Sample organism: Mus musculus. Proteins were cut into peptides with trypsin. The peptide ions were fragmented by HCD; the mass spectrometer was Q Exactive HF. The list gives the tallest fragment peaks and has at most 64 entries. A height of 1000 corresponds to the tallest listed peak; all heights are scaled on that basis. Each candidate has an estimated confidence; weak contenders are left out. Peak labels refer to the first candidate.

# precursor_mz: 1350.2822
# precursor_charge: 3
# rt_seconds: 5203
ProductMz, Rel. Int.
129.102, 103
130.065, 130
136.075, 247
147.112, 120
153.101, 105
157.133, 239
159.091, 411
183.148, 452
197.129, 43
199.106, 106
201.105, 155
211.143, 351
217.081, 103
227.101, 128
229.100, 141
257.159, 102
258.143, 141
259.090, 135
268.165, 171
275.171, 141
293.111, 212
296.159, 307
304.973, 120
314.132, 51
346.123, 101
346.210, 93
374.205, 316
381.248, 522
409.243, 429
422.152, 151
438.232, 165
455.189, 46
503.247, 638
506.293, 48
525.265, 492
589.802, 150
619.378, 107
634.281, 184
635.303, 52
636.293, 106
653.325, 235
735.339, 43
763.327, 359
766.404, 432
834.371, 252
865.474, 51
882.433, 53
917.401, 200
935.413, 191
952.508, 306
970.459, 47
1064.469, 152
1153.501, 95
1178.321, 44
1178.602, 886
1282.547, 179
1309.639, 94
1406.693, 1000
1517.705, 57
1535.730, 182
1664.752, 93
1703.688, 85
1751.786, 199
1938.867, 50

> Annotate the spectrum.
{"y1-H2O": 129.102, "immonium Y": 136.075, "y1": 147.112, "immonium W": 159.091, "int IP-CO": 183.148, "a2": 197.129, "int EP-CO": 199.106, "int PM-CO": 201.105, "int IP": 211.143, "int SE": 217.081, "int EP": 227.101, "int PM": 229.100, "y2-H2O": 257.159, "y2-NH3": 258.143, "int EE": 259.090, "a3": 268.165, "y2": 275.171, "int YE": 293.111, "b3": 296.159, "int PES": 314.132, "int SEE": 346.123, "int PLY": 374.205, "a4": 381.248, "b4": 409.243, "int EYE": 422.152, "y3": 438.232, "int PLYE": 503.247, "b5": 506.293, "y4": 525.265, "y10²⁺": 589.802, "b6": 619.378, "y5-NH3": 636.293, "y5": 653.325, "int PLYEME": 763.327, "y6": 766.404, "y7": 865.474, "y8": 952.508, "y10": 1178.602, "y11": 1309.639, "y12": 1406.693, "y13-H2O": 1517.705, "y13": 1535.730}

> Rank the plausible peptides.
(-17.03)-QLAIPLYEMEATFAEYEEWSEEPMPESVLQSYQK
Est. probability: 99%
Other contenders: none in contention

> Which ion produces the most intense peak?
m/z 1406.693: y12, the last 12 residues (PMPESVLQSYQK), charge 1+.

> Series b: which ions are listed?
b3, b4, b5 and b6.